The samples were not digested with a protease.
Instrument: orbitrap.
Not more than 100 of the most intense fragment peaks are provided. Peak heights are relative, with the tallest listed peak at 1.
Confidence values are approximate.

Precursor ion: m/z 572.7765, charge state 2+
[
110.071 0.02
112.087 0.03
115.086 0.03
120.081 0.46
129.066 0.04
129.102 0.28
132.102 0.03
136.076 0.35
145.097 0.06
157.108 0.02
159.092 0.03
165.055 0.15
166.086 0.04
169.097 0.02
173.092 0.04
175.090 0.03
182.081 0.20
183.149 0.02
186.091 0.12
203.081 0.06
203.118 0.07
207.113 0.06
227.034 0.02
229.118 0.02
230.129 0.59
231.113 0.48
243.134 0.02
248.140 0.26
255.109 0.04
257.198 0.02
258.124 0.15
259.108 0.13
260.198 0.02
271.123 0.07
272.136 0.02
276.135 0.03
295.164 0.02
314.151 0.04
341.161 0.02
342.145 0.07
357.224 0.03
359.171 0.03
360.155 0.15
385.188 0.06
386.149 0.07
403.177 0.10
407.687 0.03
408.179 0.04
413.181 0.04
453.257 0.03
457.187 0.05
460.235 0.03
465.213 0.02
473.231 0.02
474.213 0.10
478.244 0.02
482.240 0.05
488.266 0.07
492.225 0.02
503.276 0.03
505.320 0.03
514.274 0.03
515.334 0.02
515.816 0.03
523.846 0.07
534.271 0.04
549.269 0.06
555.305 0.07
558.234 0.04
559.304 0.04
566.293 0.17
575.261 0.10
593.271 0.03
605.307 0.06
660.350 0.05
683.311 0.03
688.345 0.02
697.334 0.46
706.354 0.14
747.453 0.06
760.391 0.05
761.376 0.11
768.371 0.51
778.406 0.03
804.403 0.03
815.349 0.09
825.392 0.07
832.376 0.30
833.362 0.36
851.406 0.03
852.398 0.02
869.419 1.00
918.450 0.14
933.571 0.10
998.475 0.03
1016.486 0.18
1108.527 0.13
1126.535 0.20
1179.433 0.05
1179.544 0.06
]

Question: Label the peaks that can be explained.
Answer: 182.081 -> y(1) +Y, 295.164 -> y(2) +L, 566.293 -> y(4) +RD, 697.334 -> y(5) +M, 768.371 -> y(6) +A, 869.419 -> y(7) +T, 1016.486 -> y(8) +F, 276.135 -> b(2) +QF, 482.240 -> b(8)++, 549.269 -> y(4)-NH3, 851.406 -> y(7)-H2O, 852.398 -> y(7)-NH3, 998.475 -> y(8)-H2O, 258.124 -> b(2)-H2O, 259.108 -> b(2)-NH3, 359.171 -> b(3)-H2O, 360.155 -> b(3)-NH3, 832.376 -> b(7)-H2O, 833.362 -> b(7)-NH3, 473.231 -> b(8)-H2O++, 248.140 -> a(2), 145.097 -> TA-CO internal, 173.092 -> TA internal, 229.118 -> DL internal, 272.136 -> RD internal, 403.177 -> MRD internal, 460.235 -> TAMR internal, 474.213 -> AMRD internal, 112.087 -> imm(R-NH3), 120.081 -> imm(F), 136.076 -> imm(Y)

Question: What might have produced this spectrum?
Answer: QFTAMRDLY (confidence 99%)